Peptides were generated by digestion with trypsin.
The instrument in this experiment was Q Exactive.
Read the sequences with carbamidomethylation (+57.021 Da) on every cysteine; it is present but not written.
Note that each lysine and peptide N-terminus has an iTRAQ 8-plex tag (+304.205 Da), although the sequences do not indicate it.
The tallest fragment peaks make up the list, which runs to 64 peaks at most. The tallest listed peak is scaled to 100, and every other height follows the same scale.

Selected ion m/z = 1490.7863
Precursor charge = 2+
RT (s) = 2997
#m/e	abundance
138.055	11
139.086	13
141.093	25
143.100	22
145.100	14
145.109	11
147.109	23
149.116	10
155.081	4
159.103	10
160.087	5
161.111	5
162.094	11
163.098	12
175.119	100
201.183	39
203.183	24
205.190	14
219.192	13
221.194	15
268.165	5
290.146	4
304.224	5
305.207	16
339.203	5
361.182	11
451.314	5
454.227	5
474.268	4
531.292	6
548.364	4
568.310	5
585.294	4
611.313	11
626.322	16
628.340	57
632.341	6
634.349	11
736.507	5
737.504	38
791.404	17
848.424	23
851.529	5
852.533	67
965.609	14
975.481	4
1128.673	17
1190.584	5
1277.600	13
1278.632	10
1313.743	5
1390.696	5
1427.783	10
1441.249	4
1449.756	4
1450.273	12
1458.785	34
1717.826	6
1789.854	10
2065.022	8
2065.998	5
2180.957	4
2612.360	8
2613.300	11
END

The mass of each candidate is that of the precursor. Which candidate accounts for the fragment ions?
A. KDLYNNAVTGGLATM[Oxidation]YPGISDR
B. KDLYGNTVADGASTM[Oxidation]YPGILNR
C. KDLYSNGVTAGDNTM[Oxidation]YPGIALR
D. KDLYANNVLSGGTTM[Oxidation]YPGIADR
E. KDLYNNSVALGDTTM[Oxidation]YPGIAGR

KDLYANNVLSGGTTM[Oxidation]YPGIADR, choice D. Matched fragment ions of the b and y series: 7 for A, 5 for B, 5 for C, 13 for D and 5 for E.

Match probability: 99%
Peak labels: y1 at 175.119; y2 at 290.146; y3 at 361.182; y4 at 474.268; y5 at 531.292; y6 at 628.340; y7 at 791.404; b1 at 737.504; b2 at 852.533; b3 at 965.609; b4 at 1128.673; b6 at 1313.743; b7 at 1427.783; y6-17 at 611.313; y9-64 at 975.481; y12-64 at 1190.584; y13-64 at 1277.600; y14-64 at 1390.696; y20-64 at 2065.022; prec-64^2 at 1458.785; internal-PGI at 268.165; internal-PGIA at 339.203; internal-PGIAD at 454.227